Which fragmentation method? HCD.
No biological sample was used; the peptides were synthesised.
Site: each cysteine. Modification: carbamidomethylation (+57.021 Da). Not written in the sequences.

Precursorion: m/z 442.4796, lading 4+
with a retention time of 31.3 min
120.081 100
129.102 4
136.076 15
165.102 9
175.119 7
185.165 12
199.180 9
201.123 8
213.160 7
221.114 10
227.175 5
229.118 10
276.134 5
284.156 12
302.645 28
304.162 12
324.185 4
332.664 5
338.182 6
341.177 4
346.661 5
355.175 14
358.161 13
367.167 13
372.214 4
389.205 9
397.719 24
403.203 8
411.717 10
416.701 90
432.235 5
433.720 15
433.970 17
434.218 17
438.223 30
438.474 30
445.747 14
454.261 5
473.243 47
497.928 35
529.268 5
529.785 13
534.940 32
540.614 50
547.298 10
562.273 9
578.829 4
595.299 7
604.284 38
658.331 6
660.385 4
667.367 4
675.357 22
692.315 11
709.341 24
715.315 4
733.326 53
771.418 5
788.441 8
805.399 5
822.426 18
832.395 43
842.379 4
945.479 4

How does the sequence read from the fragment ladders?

Charge 4+ and m/z 442.4796 put the neutral mass of the precursor at 1765.889 Da.

Stepping through the y ions from the C-terminus, beginning from water plus a proton (19.018):
y1 175.119: +156.101 = R
y2 304.162: +129.043 = E
y4 604.284: +300.122 = a gap consistent with H + Y, or N + W
y5 733.326: +129.042 = E
y6 832.395: +99.069 = V
y7 945.479: +113.084 = L/I
Intact peptide (MH+) less the final y ion: 821.42 = residues left unassigned

b-ion ladder, read starting at the N-terminus, from a single proton (1.007):
b2 276.134: +275.127 = a gap consistent with F + Q, or K + M(+15.99)
b3 432.235: +156.101 = R
b4 595.299: +163.064 = Y
b5 709.341: +114.042 = N
b6 822.426: +113.085 = L/I

What the steps support is <gap 275.127>RYNLLVE<gap 300.122>ER; they leave the rest open. Each L may be isoleucine.

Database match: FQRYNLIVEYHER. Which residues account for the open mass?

275.127: FQ, 275.127 by calculation
300.122: YH, 300.122 by calculation
Its calculated mass is 1765.890 Da, and the precursor gives 1765.889.

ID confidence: confident
Matched peaks: 120.08 immonium F | 416.70 y6++ | 733.33 y5 | 540.61 y12+++ | 473.24 y7++ | 832.40 y6 | 604.28 y4 | 497.93 y11+++ | 438.47 p-NH3++++ iso1 | 438.22 p-NH3++++ | 302.65 y4++ | 709.34 b5 | 822.43 b6 | 434.22 int RYN | 136.08 immonium Y | 355.18 b5++ | 367.17 y5++ | 358.16 y5-H2O++ | 529.79 y8++ | 185.17 int IV-CO | 304.16 y2 | 692.32 b5-NH3 | 229.12 int VE | 411.72 b6++ | 221.11 y3++ | 547.30 int RYNL | 562.27 int QRYN | 199.18 int LI-CO | 403.20 b6-NH3++ | 201.12 int VE-CO | 213.16 int IV | 175.12 y1 | 595.30 b4 | 346.66 b5-NH3++ | 432.24 b3 | 276.13 b2 | 805.40 b6-NH3 | 227.18 int LI | 945.48 y7 | 715.32 y5-H2O